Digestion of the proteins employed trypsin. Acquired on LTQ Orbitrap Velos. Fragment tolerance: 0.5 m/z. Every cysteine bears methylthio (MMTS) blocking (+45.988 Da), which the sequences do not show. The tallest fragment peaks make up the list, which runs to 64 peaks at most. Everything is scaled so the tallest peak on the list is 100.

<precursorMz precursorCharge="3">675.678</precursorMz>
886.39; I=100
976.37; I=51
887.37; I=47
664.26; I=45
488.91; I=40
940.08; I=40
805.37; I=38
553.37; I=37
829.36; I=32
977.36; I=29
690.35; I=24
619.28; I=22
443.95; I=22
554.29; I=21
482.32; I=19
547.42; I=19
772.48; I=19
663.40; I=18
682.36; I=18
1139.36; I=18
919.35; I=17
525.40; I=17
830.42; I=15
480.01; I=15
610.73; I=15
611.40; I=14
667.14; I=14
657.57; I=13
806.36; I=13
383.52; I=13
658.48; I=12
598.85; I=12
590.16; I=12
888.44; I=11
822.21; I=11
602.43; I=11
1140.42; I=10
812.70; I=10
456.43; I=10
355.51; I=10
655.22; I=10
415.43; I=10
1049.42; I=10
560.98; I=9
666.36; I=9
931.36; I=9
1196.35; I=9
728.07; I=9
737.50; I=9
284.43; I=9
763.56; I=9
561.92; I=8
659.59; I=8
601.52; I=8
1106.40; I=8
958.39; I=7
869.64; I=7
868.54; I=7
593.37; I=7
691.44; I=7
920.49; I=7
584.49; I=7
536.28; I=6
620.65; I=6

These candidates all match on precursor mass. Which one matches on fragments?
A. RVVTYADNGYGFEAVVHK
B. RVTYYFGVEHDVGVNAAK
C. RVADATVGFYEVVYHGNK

Option A, RVVTYADNGYGFEAVVHK. b and y ions matched in the spectrum: 27 for A, 7 for B and 3 for C.

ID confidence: 99%
Fragment matches: 886.39 [y8], 976.37 [b9], 887.37 [y8 iso1], 488.91 [b9++], 940.08 [b17++], 805.37 [b7], 553.37 [y5], 829.36 [y7], 977.36 [b9 iso1], 690.35 [b6], 619.28 [b5], 482.32 [y4], 772.48 [b14++], 663.40 [b12-H2O++], 682.36 [y6], 919.35 [b8], 525.40 [y9++], 830.42 [y7 iso1], 610.73 [y11++], 806.36 [b7 iso1], 598.85 [b11++], 1049.42 [y9], 1106.40 [y10], 958.39 [b9-H2O], 868.54 [y8-H2O], 691.44 [b6 iso1], 920.49 [b8 iso1], 536.28 [y5-NH3]